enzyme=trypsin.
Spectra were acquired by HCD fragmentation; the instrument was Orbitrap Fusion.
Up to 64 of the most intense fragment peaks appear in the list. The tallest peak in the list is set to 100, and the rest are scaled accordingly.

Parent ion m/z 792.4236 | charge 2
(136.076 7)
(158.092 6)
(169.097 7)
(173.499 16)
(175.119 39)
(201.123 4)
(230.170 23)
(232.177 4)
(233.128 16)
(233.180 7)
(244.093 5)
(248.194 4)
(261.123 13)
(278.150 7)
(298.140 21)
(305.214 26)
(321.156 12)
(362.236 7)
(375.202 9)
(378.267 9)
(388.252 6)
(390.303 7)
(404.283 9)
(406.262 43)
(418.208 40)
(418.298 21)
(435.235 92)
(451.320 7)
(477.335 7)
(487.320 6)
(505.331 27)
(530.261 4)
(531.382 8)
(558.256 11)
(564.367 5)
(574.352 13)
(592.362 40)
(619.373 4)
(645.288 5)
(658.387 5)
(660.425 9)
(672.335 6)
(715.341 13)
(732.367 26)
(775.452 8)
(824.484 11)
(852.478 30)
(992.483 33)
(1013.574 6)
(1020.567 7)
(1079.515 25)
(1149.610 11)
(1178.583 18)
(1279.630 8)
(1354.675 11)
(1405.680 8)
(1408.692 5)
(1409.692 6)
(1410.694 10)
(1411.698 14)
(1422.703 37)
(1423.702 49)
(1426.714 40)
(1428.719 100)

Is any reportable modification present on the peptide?
Yes. To report: a TMTpro tag on the N-terminus.

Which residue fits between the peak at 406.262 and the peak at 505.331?
The step is 99.069; valine (V) has residue mass 99.068 and matches it.

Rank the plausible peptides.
{"(tmtpro)-TVSPYPAEPYR": "very high"}

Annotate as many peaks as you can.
{"175.119": "y1", "435.235": "y3", "732.367": "y6", "992.483": "y8", "1079.515": "y9", "1178.583": "y10", "406.262": "b1", "505.331": "b2", "592.362": "b3", "852.478": "b5", "1020.567": "b7", "1149.610": "b8", "158.092": "y1-NH3", "321.156": "y2-NH3", "418.208": "y3-NH3", "715.341": "y6-NH3", "487.320": "b2-H2O", "574.352": "b3-H2O", "378.267": "a1", "477.335": "a2", "564.367": "a3", "824.484": "a5", "169.097": "internal-PA", "233.128": "internal-PY-CO", "261.123": "internal-PY", "298.140": "internal-PAE", "558.256": "internal-PYPAE", "136.076": "Imm-Y", "305.214": "intact tag"}

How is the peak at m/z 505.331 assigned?
The m/z 505.331 peak is b2, meaning the first 2 residues (TV), charge 1+.

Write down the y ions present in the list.
y1, y3, y6, y8, y9 and y10.

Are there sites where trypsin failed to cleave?
Missed cleavages: none.

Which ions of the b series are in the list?
b1, b2, b3, b5, b7 and b8.